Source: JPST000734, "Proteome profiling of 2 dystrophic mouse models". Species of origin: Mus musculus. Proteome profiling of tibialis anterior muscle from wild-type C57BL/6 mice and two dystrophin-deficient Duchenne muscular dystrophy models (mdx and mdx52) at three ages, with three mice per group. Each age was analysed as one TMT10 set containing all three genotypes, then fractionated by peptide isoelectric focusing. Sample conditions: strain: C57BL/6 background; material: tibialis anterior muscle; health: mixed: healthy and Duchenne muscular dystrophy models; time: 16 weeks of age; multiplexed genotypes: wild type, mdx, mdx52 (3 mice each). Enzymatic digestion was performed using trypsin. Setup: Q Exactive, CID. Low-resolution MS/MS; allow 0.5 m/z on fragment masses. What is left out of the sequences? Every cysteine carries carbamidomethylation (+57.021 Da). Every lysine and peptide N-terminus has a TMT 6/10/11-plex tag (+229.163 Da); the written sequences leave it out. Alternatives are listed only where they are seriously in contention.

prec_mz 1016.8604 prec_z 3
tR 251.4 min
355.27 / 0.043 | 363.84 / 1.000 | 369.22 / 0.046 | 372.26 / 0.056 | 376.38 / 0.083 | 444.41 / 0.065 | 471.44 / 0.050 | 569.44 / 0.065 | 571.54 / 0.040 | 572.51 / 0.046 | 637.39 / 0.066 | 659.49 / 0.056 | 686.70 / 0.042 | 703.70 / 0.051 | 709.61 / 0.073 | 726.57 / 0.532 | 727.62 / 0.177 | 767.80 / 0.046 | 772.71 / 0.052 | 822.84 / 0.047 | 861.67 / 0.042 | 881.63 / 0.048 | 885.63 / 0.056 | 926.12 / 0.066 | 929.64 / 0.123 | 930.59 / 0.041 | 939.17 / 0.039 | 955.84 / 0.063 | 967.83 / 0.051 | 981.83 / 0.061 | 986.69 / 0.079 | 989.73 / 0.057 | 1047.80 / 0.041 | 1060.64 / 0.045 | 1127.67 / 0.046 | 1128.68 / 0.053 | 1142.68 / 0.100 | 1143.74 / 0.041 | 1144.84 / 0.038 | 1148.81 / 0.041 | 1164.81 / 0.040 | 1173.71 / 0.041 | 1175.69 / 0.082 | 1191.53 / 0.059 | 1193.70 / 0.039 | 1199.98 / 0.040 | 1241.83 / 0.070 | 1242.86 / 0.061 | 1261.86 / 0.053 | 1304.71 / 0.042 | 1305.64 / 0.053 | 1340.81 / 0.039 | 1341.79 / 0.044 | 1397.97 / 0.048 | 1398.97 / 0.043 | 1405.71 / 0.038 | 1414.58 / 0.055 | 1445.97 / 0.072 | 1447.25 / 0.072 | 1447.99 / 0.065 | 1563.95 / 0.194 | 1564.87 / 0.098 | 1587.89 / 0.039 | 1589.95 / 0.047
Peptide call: FMEYEM(+15.99)DLTFVGVVGMLDPPRK (90%); alternatively FM(+15.99)EYEMDLTFVGVVGMLDPPRK (5%)
These differ only in where the modification sits.
PTMs: oxidation on M6; Elemental formula: C133[13C]8H220N28[15N]2O38S3; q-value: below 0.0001; Protein's organism: Mus musculus; Stretches of unproven order: F1-E3, Y4-E5, M6-D7, F10-V11, G15-D18, P19-R21
Identified fragments (best match):
355.27 / 0.043 = n/a | 363.84 / 1.000 = y4^2+ | 369.22 / 0.046 = n/a | 372.26 / 0.056 = n/a | 376.38 / 0.083 = y1 | 444.41 / 0.065 = n/a | 471.44 / 0.050 = n/a | 569.44 / 0.065 = n/a | 571.54 / 0.040 = n/a | 572.51 / 0.046 = n/a | 637.39 / 0.066 = b3 | 659.49 / 0.056 = n/a | 686.70 / 0.042 = n/a | 703.70 / 0.051 = n/a | 709.61 / 0.073 = n/a | 726.57 / 0.532 = y4 | 727.62 / 0.177 = y4 iso1 | 767.80 / 0.046 = n/a | 772.71 / 0.052 = n/a | 822.84 / 0.047 = n/a | 861.67 / 0.042 = n/a | 881.63 / 0.048 = n/a | 885.63 / 0.056 = n/a | 926.12 / 0.066 = n/a | 929.64 / 0.123 = y15^2+ or b5 | 930.59 / 0.041 = n/a | 939.17 / 0.039 = n/a | 955.84 / 0.063 = n/a | 967.83 / 0.051 = n/a | 981.83 / 0.061 = n/a | 986.69 / 0.079 = n/a | 989.73 / 0.057 = n/a | 1047.80 / 0.041 = n/a | 1060.64 / 0.045 = y17^2+ | 1127.67 / 0.046 = n/a | 1128.68 / 0.053 = n/a | 1142.68 / 0.100 = y8 | 1143.74 / 0.041 = y8 iso1 | 1144.84 / 0.038 = n/a | 1148.81 / 0.041 = n/a | 1164.81 / 0.040 = n/a | 1173.71 / 0.041 = n/a | 1175.69 / 0.082 = n/a | 1191.53 / 0.059 = b7 | 1193.70 / 0.039 = n/a | 1199.98 / 0.040 = n/a | 1241.83 / 0.070 = y9 | 1242.86 / 0.061 = y9 iso1 | 1261.86 / 0.053 = n/a | 1304.71 / 0.042 = b8 | 1305.64 / 0.053 = n/a | 1340.81 / 0.039 = y10 | 1341.79 / 0.044 = n/a | 1397.97 / 0.048 = y11 | 1398.97 / 0.043 = y11 iso1 | 1405.71 / 0.038 = b9 | 1414.58 / 0.055 = n/a | 1445.97 / 0.072 = n/a | 1447.25 / 0.072 = n/a | 1447.99 / 0.065 = n/a | 1563.95 / 0.194 = n/a | 1564.87 / 0.098 = n/a | 1587.89 / 0.039 = n/a | 1589.95 / 0.047 = n/a